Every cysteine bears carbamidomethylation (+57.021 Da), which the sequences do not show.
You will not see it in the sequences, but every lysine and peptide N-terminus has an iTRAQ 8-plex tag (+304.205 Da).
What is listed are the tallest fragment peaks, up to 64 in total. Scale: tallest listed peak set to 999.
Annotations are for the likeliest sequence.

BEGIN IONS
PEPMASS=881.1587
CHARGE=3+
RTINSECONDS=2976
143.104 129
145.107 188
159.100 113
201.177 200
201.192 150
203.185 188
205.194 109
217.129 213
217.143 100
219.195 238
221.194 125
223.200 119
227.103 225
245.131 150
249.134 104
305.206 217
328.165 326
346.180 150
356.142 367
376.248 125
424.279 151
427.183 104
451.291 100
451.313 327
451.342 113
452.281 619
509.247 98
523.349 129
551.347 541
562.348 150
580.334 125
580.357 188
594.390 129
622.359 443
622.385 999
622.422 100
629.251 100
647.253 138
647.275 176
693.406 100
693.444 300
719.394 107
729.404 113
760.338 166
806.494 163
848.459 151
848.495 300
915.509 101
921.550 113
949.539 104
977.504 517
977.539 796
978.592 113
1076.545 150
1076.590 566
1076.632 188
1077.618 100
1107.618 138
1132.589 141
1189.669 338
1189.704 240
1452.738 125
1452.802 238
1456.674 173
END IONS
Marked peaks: 451.313 y1 +K; 580.357 y2 +E; 693.444 y3 +L; 921.550 y5 +DI; 978.592 y6 +G; 1107.618 y7 +E; 1452.802 y10 +PFT; 452.281 b1 +F; 551.347 b2 +V; 622.385 b3 +A; 848.495 b5 +PE; 977.539 b6 +E; 1076.590 b7 +V; 1189.669 b8 +L; 562.348 y2-H2O; 424.279 a1; 523.349 a2; 594.390 a3; 227.103 internal-PE; 356.142 internal-PEE; 427.183 internal-APEE
Proposed peptides:
- FVAPEEVLPFTEGDILEK, 99%
Mods: only the fixed ones; Elemental formula: C109[13C]14H193N25[15N]2O36; Error: +1.2 ppm; Matched intensity: 49%; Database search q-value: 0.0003; Protein: Translation initiation factor eIF2B subunit beta (EIF2B2, A0ABI7YB33); Order not fixed by the main ion series: P4-E5, P9-T11, D14-I15

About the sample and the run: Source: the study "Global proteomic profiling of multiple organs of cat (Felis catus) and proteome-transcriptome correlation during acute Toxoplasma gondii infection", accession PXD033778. Organism of origin: Felis catus. Conditions of this sample: time: 7 days post-infection. The peptides come from proteins digested with trypsin. These spectra were measured on TripleTOF 5600.